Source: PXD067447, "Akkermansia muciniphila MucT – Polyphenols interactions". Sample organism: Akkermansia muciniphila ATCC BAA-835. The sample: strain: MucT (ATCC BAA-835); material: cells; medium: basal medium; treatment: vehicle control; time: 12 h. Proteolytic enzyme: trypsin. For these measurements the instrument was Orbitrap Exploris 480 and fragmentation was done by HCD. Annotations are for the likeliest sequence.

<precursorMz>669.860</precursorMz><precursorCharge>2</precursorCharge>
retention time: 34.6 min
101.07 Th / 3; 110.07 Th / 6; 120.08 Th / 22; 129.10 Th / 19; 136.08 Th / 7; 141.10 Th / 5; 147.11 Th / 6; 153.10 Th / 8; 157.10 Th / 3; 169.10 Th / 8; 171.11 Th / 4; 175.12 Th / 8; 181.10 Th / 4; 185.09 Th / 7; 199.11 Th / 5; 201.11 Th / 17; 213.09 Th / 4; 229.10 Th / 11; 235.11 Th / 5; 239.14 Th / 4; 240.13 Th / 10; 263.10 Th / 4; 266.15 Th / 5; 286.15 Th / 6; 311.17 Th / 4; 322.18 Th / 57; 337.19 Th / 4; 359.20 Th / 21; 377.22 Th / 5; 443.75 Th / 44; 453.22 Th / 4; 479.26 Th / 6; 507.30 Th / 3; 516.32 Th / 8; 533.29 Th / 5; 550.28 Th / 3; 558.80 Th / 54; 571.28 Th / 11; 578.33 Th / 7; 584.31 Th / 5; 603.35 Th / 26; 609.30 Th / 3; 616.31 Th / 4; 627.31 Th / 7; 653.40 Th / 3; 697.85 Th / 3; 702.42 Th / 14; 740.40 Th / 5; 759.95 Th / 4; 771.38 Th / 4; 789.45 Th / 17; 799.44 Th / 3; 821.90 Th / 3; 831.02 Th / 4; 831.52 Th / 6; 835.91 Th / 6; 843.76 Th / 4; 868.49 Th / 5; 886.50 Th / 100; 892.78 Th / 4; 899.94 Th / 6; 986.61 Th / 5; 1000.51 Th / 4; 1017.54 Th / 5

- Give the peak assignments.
  y1 +K (147.11) | y5 (516.32) | y6 +S (603.35) | y7 +V (702.42) | y8 +S (789.45) | y9 +P (886.50) | y9++ (443.75) | y10 +M (1017.54) | b3 +(-17.03)-QLP (322.18) | b4 +M (453.22) | y1-H2O (129.10) | y9-H2O (868.49) | y10-NH3 (1000.51) | internal PS-CO (157.10) | internal PS (185.09) | internal PM-CO (201.11) | internal PM (229.10) | Imm-Q (101.07)

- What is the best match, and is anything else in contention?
  (-17.03)-QLPMPSVSGAQIK, high, 99%

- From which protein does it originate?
  Beta-hexosaminidase Amuc_2136 (Amuc_2136, B2UPR7), residues 40 to 52.

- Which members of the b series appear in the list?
  b3 and b4.

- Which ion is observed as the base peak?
  At m/z 886.50: y9, corresponding to the last 9 residues (PSVSGAQIK), charge 1+.

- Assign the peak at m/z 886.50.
  Ion y9 is the peak at m/z 886.50: the last 9 residues (PSVSGAQIK), charge 1+.